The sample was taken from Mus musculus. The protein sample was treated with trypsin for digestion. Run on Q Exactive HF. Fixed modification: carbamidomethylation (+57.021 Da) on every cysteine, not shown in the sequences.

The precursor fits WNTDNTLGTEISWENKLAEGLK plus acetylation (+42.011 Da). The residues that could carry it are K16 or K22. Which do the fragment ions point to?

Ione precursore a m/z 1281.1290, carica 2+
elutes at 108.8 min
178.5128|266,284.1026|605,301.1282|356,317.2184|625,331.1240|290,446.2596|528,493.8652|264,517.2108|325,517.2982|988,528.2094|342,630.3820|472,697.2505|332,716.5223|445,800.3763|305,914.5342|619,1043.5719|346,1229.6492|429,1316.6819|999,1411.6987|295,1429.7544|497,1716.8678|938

The peptide is WNTDNTLGTEISWENK(ac)LAEGLK; the site is K16. Placement on K16 fits y3 at 317.2184, y4 at 446.2596 and y5 at 517.2982; placement on K22 does not.

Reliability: very strong
Peak annotations: 317.2184 (y3), 446.2596 (y4), 517.2982 (y5), 630.3820 (y6), 914.5342 (y8), 1043.5719 (y9), 1229.6492 (y10), 1316.6819 (y11), 1429.7544 (y12), 1716.8678 (y15), 301.1282 (b2), 284.1026 (b2-NH3), 331.1240 (NTD internal)